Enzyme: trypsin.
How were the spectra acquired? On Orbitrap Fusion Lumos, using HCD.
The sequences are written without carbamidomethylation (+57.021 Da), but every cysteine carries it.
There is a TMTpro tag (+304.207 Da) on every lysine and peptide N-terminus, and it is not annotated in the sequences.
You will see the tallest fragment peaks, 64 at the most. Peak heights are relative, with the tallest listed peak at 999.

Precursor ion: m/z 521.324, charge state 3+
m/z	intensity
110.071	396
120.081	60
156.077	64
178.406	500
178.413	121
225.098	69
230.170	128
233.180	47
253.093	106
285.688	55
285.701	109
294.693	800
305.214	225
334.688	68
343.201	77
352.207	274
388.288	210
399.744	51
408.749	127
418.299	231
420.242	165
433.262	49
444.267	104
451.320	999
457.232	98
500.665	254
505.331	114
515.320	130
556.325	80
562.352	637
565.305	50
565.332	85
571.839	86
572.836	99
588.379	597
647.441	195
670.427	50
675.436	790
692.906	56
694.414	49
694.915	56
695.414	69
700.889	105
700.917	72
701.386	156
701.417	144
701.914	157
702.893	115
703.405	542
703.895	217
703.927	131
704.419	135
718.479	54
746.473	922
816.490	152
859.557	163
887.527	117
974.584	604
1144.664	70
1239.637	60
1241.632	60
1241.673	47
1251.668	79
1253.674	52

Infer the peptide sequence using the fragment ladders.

The precursor, m/z 521.324 with charge state 3+, has neutral mass 1560.950 Da.

y ladder (C-terminus first), start = water + proton (19.018):
y1 451.320: +432.302 = K(+304.21)
y2 588.379: +137.059 = H
y3 703.405: +115.026 = D
y4 816.490: +113.085 = L/I
y5 887.527: +71.037 = A
y ion 1144.664: +257.137 = possibly R + T (order not shown)
Step from the final y ion to the whole peptide (MH+): 417.29 = L/I with the terminal +304.21

b ladder (N-terminus first), start = proton (1.007):
b1 418.299: +417.292 = L/I with the terminal +304.21
b2 505.331: +87.032 = S
b3 562.352: +57.021 = G
b4 675.436: +113.084 = L/I
b5 746.473: +71.037 = A
b6 859.557: +113.084 = L/I
b7 974.584: +115.027 = D
Going from the last b ion to the whole peptide (MH+ minus water): 569.36 = possibly H + K(+304.21) (order not shown)

The matching sequence is LSGLALDHK, which has a calculated mass of 1560.948 Da. The steps do not tell L from I, so the letters chosen there are not shown by the ladders.

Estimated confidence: very strong
What each peak is:
ion	m/z
y1	451.320
b5	746.473
y2 2+	294.693
b4	675.436
b3	562.352
b7	974.584
y2	588.379
y3	703.405
immonium H	110.071
y3 2+	352.207
b1	418.299
cleaved tag	305.214
a4	647.441
b6	859.557
y4	816.490
p-H2O 3+	515.320
y4 2+	408.749
y5	887.527
b2	505.331
int. DH	253.093
y5 2+	444.267
y8 2+	572.836
b8 2+	556.325
y3-H2O 2+	343.201
y8	1144.664
int. DH-CO	225.098
a5	718.479
y4-H2O 2+	399.744